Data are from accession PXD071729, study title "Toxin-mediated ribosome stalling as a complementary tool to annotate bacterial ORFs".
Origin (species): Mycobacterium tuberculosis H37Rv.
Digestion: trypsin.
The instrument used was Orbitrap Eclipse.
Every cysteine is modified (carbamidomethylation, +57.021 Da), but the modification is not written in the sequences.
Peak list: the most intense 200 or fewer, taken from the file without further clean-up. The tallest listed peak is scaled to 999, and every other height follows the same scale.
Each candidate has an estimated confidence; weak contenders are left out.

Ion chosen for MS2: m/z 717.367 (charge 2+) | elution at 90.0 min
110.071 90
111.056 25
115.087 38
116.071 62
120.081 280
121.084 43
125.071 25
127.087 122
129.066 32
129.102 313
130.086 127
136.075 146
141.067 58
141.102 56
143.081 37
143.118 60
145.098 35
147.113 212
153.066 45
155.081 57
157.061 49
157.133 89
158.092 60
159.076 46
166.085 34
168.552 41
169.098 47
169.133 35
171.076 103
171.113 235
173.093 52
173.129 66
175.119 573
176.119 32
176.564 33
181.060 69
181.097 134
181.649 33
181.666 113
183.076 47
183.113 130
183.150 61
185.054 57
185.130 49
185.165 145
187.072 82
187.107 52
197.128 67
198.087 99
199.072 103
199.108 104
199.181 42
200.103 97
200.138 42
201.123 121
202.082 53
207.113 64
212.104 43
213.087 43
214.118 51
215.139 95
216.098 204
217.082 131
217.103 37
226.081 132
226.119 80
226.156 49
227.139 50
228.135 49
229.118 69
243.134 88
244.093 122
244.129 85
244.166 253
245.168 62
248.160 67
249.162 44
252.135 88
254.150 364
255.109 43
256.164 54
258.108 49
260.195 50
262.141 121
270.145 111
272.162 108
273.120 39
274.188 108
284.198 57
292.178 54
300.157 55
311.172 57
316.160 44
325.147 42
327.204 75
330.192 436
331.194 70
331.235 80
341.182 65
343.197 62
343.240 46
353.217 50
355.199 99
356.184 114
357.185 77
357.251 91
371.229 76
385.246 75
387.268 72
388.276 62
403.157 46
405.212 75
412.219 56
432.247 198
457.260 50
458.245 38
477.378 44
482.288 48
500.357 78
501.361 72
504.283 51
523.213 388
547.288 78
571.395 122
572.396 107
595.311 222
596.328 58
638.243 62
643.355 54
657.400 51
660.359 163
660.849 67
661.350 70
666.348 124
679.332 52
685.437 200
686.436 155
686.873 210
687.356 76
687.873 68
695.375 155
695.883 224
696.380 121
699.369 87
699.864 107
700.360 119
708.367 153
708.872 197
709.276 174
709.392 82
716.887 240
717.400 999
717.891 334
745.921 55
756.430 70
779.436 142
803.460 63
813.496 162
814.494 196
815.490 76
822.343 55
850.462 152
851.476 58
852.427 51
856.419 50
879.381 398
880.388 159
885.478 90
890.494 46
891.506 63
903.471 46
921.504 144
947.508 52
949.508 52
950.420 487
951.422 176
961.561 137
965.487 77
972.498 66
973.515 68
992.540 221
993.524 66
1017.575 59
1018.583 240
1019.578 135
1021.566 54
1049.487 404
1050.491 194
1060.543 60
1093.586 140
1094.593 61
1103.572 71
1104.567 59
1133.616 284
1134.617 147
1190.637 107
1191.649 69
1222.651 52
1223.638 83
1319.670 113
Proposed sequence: LSAIVAGIADGCMR
Probability correct: 0.99
Other candidates: none
Mods: only the fixed ones
Formula: C59H104N18O19S2
Cleavages seen: 9 of 13
Protein: Phosphoribosylformylglycinamidine cyclo-ligase (purM, I6Y4V6)
Peak annotations: y1 at 175.12 | y4 at 523.21 | y5 at 638.24 | y6 at 709.28 | y8 at 879.38 | y9 at 950.42 | y10 at 1049.49 | b2 at 201.12 | b3 at 272.16 | b4 at 385.25 | y1-NH3 at 158.09 | b2-H2O at 183.11 | b3-H2O at 254.15 | a2 at 173.13 | a3 at 244.17 | a4 at 357.25 | precursor-H2O^2 at 708.37 | internal VAG at 228.14 | internal ADG at 244.09 | internal AIV at 284.20 | internal IAD at 300.16 | internal SAIV at 371.23 | a3+i at 245.17 | precursor-H2O^2+i at 708.87 | y8+i at 880.39 | y9+i at 951.42 | y10+i at 1050.49